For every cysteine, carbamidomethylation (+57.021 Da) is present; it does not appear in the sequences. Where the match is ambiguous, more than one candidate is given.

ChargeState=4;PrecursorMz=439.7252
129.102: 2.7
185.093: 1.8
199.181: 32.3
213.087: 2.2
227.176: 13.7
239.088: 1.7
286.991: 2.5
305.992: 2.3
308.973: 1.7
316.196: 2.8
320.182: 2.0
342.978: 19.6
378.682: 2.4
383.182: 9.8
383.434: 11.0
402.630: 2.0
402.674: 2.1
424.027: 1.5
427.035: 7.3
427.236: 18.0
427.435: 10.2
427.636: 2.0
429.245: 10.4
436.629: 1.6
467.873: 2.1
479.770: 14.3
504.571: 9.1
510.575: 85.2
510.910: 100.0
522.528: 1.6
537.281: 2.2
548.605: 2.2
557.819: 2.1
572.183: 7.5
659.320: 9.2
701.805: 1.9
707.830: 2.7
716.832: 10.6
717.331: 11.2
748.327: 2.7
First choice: LLPDDEN[+0.9840]TPEKRAEK (prob. 99%)
Calculated mass: 1754.8687 Da; Precursor error: +1.7 ppm; Bonds covered: 7 of 14; Order not fixed by the main ion series: D5-E6, P9-E10, K11-K15
Labelled peaks:
316.196  y5^2
429.245  y7^2
479.770  y8^2
320.182  y8^3
537.281  y9^2
659.320  y11^2
716.832  y12^2
510.575  y13^3
383.182  y13^4
227.176  b2
129.102  y1-H2O
707.830  y12-H2O^2
199.181  a2
185.093  internal PD-CO
213.087  internal PD
572.183  internal PDDEN[+0.9840]
383.434  y13^4 isotope
510.910  y13^3 isotope
717.331  y12^2 isotope

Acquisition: The sample was prepared from Homo sapiens. The digesting enzyme was trypsin. The fragmentation method was HCD.